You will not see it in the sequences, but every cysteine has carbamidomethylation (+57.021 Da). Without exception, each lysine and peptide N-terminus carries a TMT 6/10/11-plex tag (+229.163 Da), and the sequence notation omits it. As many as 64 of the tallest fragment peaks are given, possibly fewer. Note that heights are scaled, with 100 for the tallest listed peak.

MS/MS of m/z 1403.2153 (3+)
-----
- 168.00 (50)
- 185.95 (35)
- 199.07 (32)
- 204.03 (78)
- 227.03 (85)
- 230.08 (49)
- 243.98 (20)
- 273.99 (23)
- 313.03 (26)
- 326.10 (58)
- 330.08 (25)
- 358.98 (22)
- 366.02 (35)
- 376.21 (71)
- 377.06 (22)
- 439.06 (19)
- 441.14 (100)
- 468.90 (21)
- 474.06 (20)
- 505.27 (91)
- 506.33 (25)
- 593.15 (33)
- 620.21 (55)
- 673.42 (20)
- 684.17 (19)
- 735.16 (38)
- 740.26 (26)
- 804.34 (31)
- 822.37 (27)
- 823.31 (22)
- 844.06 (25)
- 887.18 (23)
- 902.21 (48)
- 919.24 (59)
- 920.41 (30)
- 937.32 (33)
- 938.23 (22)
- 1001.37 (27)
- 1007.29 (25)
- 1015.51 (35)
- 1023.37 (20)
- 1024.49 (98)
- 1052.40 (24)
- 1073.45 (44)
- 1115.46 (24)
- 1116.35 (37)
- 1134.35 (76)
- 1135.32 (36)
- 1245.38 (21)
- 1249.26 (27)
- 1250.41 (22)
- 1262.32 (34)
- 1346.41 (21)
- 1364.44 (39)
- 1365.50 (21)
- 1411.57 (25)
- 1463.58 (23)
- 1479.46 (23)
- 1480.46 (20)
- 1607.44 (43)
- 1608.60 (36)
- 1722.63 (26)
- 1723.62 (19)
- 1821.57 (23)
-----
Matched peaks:
y17-H3PO4++ or y16++ 1024.49
y2 505.27
y8-H3PO4 1134.35
y1 376.21
y6-H3PO4 919.24
y3 620.21
y5 902.21
y17++ 1073.45
y13-H3PO4 1607.44
y10-H3PO4 or b23-H2O++ 1364.44
y4 735.16
y8-H3PO4 iso1 1135.32
y13-H3PO4 iso1 1608.60
b8 1262.32
b3 593.15
y5-H3PO4 or y13-H3PO4++ 804.34
y6-H3PO4 iso1 920.41
b6 1001.37
b4 740.26
y14-H3PO4 1722.63
y2 iso1 506.33
b7 1115.46
y11-H3PO4 1479.46
y15-H3PO4 1821.57
b5 887.18
b8-NH3 or y21-H3PO4++ 1245.38
y11-H3PO4 iso1 1480.46
b16-H2O++ or b16-NH3++ 1023.37
y14-H3PO4 iso1 1723.62
Ranking: {"FSEM(ox)M(ox)NNM(ox)GGDEDVDLPEVDGADDDSQDS(ph)DDEK": "55%", "FSEM(ox)M(ox)NNM(ox)GGDEDVDLPEVDGADDDS(ph)QDSDDEK": "45%"}
Positional isomers that this scan does not fully resolve.
From protein: Prostaglandin E synthase 3 (PTGES3, Q15185)
Residues: 123-155
Measured neutral mass: 4206.624 Da

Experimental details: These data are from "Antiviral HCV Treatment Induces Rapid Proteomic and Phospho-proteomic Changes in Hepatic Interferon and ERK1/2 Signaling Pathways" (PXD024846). Taxon: Homo sapiens. Conditions of this sample: material: liver biopsy; clinical group: chronic hepatitis C virus infection; treatment: before and after direct-acting antiviral therapy mixed in TMT plex. Spectrometer: Orbitrap Fusion. Expect fragment mass errors of up to 0.5 m/z.